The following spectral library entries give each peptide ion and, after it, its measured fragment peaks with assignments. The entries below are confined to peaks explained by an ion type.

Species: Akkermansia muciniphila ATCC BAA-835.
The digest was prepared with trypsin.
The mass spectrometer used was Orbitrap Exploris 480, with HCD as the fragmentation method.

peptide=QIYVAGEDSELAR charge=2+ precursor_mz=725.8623
101.071 17.1 a(1) / 136.076 42.3 imm Y / 143.118 19.7 internal VA-CO / 171.112 10.1 internal VA / 175.119 14.4 y(1) /
214.155 59.1 a(2) / 224.139 17.0 b(2)-H2O / 242.150 29.5 b(2) / 387.201 16.9 b(3)-H2O / 388.188 21.2 b(3)-NH3 /
405.214 22.7 b(3) / 487.256 12.4 b(4)-NH3 / 575.314 19.6 b(5) / 615.318 16.0 b(6)-NH3 / 690.344 20.3 y(6) /
716.859 30.2 prec-H2O^2 / 717.361 34.4 prec-H2O^2+i / 819.378 9.9 y(7) / 876.405 67.8 b(8) / 947.442 100.0 y(9) /
1046.510 43.8 y(10) / 1209.575 71.6 y(11)
Match probability: 0.99

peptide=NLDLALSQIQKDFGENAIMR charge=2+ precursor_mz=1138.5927
175.119 25.0 y(1) / 200.140 21.6 a(2) / 228.134 51.6 b(2) / 300.155 10.9 internal DLA / 306.160 15.7 y(2) /
343.162 51.7 b(3) / 413.241 8.1 internal LDLA / 419.246 7.8 y(3) / 439.221 7.2 b(4)-NH3 / 456.246 39.3 b(4) /
490.280 9.4 y(4) / 499.289 12.0 a(5) / 510.256 19.9 b(5)-NH3 / 527.283 77.6 b(5) / 604.325 25.8 y(5) /
623.342 14.8 b(6)-NH3 / 640.368 36.8 b(6) / 710.379 7.5 b(7)-NH3 / 727.401 17.4 b(7) / 733.369 7.1 y(6) /
790.389 29.4 y(7) / 818.912 33.1 y(14)^2 / 837.444 11.6 b(8)-H2O / 855.457 17.6 b(8) / 875.454 36.0 y(15)^2 /
910.972 30.0 y(16)^2 / 937.458 69.8 y(8) / 967.513 58.5 y(17)^2 / 968.538 20.8 b(9) / 1025.027 34.7 y(18)^2 /
1052.484 68.8 y(9) / 1081.564 14.6 y(19)^2 / 1130.081 100.0 prec-NH3^2 / 1180.580 57.6 y(10) / 1290.624 7.1 y(11)-H2O /
1308.640 90.1 y(11) / 1339.719 21.6 b(12) / 1421.724 51.0 y(12) / 1532.767 9.6 y(13)-NH3 / 1549.783 30.9 y(13) /
1636.815 70.1 y(14) / 1749.905 24.9 y(15) / 1820.942 13.5 y(16)
Match probability: 0.99

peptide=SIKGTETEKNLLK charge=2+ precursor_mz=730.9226
129.102 95.3 y(1)-H2O / 130.086 5.6 y(1)-NH3 / 147.113 16.8 y(1) / 173.128 35.2 a(2) / 201.123 6.4 b(2) /
242.186 3.9 y(2)-H2O / 260.197 10.5 y(2) / 373.282 3.6 y(3) / 386.240 7.1 b(4) / 557.808 4.9 y(10)-H2O^2 /
566.816 7.0 y(10)^2 / 601.323 8.9 b(11)^2 / 615.421 7.1 y(5) / 616.321 5.2 b(6) / 621.857 12.5 y(11)-H2O^2 /
630.862 100.0 y(11)^2 / 657.869 7.7 b(12)^2 / 687.406 6.3 y(12)^2 / 721.913 21.1 prec-H2O^2 / 744.465 4.4 y(6) /
828.405 3.5 b(8)-H2O / 845.512 11.8 y(7) / 846.411 5.0 b(8) / 974.543 14.9 y(8) / 1070.557 3.4 b(10)-H2O /
1075.596 11.3 y(9) / 1088.569 3.5 b(10) / 1114.608 14.4 y(10)-H2O / 1132.621 73.8 y(10) / 1201.638 9.6 b(11) /
1260.715 21.5 y(11) / 1314.731 7.4 b(12)
Match probability: 0.99